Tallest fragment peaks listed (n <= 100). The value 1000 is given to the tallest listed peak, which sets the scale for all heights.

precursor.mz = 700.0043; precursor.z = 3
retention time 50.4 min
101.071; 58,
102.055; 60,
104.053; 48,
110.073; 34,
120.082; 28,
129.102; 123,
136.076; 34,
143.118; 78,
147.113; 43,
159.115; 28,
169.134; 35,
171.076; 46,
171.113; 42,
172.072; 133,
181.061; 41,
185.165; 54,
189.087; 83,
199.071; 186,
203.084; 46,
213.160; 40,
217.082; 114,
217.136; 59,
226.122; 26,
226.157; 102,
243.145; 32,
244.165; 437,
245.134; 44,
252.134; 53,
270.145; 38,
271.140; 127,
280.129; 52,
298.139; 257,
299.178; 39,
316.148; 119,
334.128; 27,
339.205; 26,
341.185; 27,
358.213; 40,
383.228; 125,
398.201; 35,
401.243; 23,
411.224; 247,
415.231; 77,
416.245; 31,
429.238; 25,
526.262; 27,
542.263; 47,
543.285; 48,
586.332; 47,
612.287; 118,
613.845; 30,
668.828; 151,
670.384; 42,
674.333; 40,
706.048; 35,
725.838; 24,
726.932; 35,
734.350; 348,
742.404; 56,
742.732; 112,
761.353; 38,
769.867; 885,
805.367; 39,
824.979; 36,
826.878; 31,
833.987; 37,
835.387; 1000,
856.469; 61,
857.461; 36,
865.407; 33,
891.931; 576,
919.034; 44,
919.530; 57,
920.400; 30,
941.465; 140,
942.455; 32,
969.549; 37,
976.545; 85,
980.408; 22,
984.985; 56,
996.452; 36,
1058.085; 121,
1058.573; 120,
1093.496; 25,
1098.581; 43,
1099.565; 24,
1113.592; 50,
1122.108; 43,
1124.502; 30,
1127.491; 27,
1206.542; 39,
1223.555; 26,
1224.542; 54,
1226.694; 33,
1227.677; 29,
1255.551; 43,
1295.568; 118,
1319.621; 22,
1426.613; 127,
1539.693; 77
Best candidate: ESVLMAMIFRDMMQGNPK 0.99
Backbone bonds with an ion: 16 of 17; Species: Akkermansia muciniphila; Order not shown by the fragments: F9-R10
Assigned peaks:
| m/z | ion |
|---|---|
| 101.071 | imm(Q) |
| 102.055 | a1 |
| 104.053 | imm(M) |
| 120.082 | imm(F) |
| 129.102 | y1-H2O |
| 147.113 | y1 |
| 172.072 | int(GN) |
| 185.165 | int(VL-CO) |
| 189.087 | a2 |
| 199.071 | b2-H2O |
| 203.084 | int(MA) |
| 213.160 | int(VL) |
| 217.082 | b2 |
| 217.136 | int(LM-CO) |
| 226.157 | y2-H2O |
| 244.165 | y2 |
| 245.134 | int(LM) |
| 298.139 | b3-H2O |
| 316.148 | b3 |
| 334.128 | int(MAM) |
| 341.185 | y3-NH3 |
| 358.213 | y3 |
| 398.201 | y4-NH3 |
| 401.243 | a4 |
| 411.224 | b4-H2O |
| 415.231 | y4 |
| 429.238 | b4 |
| 526.262 | y5-NH3 |
| 542.263 | b5-H2O |
| 543.285 | y5 |
| 612.287 | y10^2+ |
| 668.828 | y11^2+ |
| 674.333 | y6 |
| 725.838 | y12-NH3^2+ |
| 734.350 | y12^2+ |
| 761.353 | y13-NH3^2+ |
| 769.867 | y13^2+ |
| 805.367 | y7 |
| 826.878 | y14-NH3^2+ |
| 835.387 | y14^2+ |
| 891.931 | y15^2+ |
| 920.400 | y8 |
| 941.465 | y16^2+ |
| 984.985 | y17^2+ |
| 1206.542 | y10-NH3 |
| 1223.555 | y10 |
| 1319.621 | y11-NH3 |

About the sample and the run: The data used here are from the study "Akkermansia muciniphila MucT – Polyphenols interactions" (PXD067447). The analysed material came from Akkermansia muciniphila ATCC BAA-835. Sample conditions: strain: MucT (ATCC BAA-835); material: cells; medium: basal medium; treatment: vehicle control; time: 21 h. Proteolytic enzyme: trypsin. The instrument in this experiment was Orbitrap Exploris 480; ions were fragmented by HCD.